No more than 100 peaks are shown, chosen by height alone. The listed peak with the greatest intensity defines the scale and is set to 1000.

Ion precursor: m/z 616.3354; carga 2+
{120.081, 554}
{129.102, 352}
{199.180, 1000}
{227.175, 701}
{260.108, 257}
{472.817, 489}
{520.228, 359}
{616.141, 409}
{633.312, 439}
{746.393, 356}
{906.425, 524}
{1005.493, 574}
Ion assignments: a2+ at 199.180, b2+ at 227.175, y8+ at 1005.493, y7+ at 906.425, y5+ at 633.312, y4+ at 520.228, y6+ at 746.393, int(VC[+57.0215]) at 260.108
Assignment: ILVC[+57.0215]LLQGC[+57.0215]R (0.99)
Elemental formula: C52H94N16O14S2; Mass error: -1.2 ppm; Matched intensity: 70%; Bonds covered: 5 of 9; Residues whose order the peaks leave open: Q7-R10

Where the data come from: The sample under study is from Rattus norvegicus. Experimental condition: method: nanoLC-MS/MS, data-dependent acquisition, label-free. Proteins were subjected to digestion with trypsin.